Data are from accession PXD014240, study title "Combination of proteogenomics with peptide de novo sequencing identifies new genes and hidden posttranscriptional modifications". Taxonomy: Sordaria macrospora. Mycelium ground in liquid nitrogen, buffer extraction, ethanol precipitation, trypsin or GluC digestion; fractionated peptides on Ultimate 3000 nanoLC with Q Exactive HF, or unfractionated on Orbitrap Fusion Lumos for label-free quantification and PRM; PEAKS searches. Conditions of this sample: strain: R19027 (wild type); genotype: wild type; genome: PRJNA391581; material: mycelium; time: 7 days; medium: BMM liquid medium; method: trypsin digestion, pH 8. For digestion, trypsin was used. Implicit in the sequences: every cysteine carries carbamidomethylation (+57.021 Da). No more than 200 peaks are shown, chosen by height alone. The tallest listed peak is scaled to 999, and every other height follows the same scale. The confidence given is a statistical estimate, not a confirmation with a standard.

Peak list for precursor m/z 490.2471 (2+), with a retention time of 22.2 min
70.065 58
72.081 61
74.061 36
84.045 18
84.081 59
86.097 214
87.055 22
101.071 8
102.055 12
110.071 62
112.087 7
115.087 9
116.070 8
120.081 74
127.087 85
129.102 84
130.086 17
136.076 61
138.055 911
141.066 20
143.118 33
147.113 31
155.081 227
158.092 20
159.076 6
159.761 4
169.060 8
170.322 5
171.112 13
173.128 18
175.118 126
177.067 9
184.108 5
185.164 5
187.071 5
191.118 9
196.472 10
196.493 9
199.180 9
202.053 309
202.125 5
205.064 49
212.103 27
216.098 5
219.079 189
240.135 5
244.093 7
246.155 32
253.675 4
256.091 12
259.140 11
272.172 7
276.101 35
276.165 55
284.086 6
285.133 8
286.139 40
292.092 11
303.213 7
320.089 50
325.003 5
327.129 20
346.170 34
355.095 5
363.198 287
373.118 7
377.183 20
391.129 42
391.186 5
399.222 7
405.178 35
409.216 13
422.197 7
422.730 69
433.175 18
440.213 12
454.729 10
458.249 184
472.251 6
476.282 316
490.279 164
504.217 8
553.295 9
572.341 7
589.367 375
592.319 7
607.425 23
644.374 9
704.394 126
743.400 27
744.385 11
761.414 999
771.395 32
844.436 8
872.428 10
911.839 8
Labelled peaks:
175.12: y1 +R
276.17: y2 +T
363.20: y3 +S
476.28: y4 +L
589.37: y5 +L
704.39: y6 +D
761.41: y7 +G
454.73: y8(2+) +M[Oxidation]
219.08: b2 +AM[Oxidation]
276.10: b3 +G
391.13: b4 +D
504.22: b5 +L
158.09: y1-17
259.14: y2-17
346.17: y3-17
572.34: y5-17
743.40: y7-18
744.39: y7-17
422.73: y8-64(2+)
155.08: b2-64
212.10: b3-64
327.13: b4-64
373.12: b4-18
440.21: b5-64
553.30: b6-64
458.25: precursor-64(2+)
177.07: int(M[Oxidation]G-28)
205.06: int(M[Oxidation]G)
286.14: int(GDL)
320.09: int(M[Oxidation]GD)
399.22: int(GDLL)
433.18: int(M[Oxidation]GDL)
74.06: Imm-T
86.10: Imm-L/I
112.09: Imm-R-17
Matches:
1. AM[Oxidation]GDLLSTR [99%]
Mods: oxidation on M2; Elemental formula: C39H70N12O15S; Precursor mass error: -0.8 ppm; Source protein: Aminotransferase (SMACR_01849, A0A8S9A0N3); Species: Sordaria macrospora; Residues the ladder does not order: none